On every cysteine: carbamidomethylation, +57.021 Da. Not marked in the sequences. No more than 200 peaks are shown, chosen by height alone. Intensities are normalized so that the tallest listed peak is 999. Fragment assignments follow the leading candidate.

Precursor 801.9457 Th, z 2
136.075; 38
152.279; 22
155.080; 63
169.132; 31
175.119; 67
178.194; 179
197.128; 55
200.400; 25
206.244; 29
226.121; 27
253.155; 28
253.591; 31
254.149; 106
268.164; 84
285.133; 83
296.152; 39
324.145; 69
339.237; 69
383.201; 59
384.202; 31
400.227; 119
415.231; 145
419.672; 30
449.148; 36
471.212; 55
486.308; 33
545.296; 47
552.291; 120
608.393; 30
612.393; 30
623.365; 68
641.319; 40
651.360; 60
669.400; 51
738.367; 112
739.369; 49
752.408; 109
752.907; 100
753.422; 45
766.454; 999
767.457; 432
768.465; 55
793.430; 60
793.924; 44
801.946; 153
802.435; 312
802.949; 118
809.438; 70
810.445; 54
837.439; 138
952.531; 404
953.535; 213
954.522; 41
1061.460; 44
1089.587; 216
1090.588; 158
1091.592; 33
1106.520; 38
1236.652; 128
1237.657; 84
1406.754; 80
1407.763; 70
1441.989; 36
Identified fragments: PG internal at 155.080, a2 at 169.132, y1 at 175.119, b2 at 197.128, b3 at 254.149, PGI internal at 268.164, FH internal at 285.133, HW-CO internal at 296.152, HW internal at 324.145, y4-NH3 at 383.201, y4-NH3 isotope at 384.202, y4 at 400.227, PGIF internal at 415.231, FHW internal at 471.212, y10^2+ at 545.296, PGIFH internal at 552.291, y6 at 612.393, a6 at 623.365, b6 at 651.360, y7 at 669.400, PGIFHW internal at 738.367, PGIFHW internal isotope at 739.369, y14^2+ at 752.408, y14^2+ isotope at 752.907, y8 at 766.454, y8 isotope at 767.457, y8 2nd isotope at 768.465, prec-NH3^2+ at 793.430, prec^2+ at 801.946, a7 at 809.438, a7 isotope at 810.445, b7 at 837.439, y9 at 952.531, y9 isotope at 953.535, y10 at 1089.587, y10 isotope at 1090.588, y10 2nd isotope at 1091.592, y11 at 1236.652, y11 isotope at 1237.657, y13 at 1406.754, y13 isotope at 1407.763
Peptide candidates:
#1 VPGIFHWPGVLPAGR, 0.99
Mods: none
Elemental formula: C78H115N21O16
Precursor mass error: -3.9 ppm
Share of listed intensity explained: 80%
Bonds covered: 11 of 14
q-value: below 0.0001
From protein: Arylsulfatase D (ARSD, P51689)
Location: 392-406
Taxon: Homo sapiens
Measured neutral mass: 1601.877 Da
Residues whose order the peaks leave open: V10-L11, P12-G14

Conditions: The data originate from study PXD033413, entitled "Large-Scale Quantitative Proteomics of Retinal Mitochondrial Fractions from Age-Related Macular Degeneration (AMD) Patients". The sample originates from Homo sapiens. Peptides were generated by digestion with trypsin. Analysis was carried out on Orbitrap Fusion Lumos.